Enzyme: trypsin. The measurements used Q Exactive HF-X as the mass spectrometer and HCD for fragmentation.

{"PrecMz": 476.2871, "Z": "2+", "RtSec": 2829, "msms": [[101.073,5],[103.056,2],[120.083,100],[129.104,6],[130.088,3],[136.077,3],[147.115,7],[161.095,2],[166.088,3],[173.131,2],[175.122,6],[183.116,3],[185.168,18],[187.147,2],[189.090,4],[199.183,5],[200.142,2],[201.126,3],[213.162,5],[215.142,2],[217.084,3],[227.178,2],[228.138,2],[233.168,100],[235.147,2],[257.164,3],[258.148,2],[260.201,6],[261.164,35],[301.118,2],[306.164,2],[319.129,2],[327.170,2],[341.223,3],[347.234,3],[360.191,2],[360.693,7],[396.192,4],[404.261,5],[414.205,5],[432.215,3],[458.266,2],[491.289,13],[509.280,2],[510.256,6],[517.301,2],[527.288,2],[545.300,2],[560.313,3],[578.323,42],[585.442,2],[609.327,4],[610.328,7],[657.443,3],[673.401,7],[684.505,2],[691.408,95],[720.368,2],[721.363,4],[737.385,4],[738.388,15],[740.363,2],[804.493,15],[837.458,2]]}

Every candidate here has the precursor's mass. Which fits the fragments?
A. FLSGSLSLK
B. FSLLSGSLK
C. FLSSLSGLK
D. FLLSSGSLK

D
For the b and y ions, the match counts are 6 for A, 5 for B, 5 for C and 8 for D.

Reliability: confident, 99%
What each peak is: y(1) (147.115), y(2) (260.201), y(3) (347.234), y(5) (491.289), y(6) (578.323), y(7) (691.408), y(8) (804.493), b(2) (261.164), y(1)-H2O (129.104), y(1)-NH3 (130.088), y(6)-H2O (560.313), y(7)-H2O (673.401), a(2) (233.168), LS-CO internal (173.131), LS-H2O internal (183.116), LL-CO internal (199.183), LS internal (201.126), LL internal (227.178), GSL internal (258.148), SSGS internal (319.129), imm. F (120.083)
Apparently also in the isolation window: LVQVGFMR, charge 2, m/z 475.28; its peaks: y(1) (175.122), b(2) (213.162), y(2) (306.164), b(3) (341.223), y(4) (510.256), y(5) (609.327), y(6) (737.385)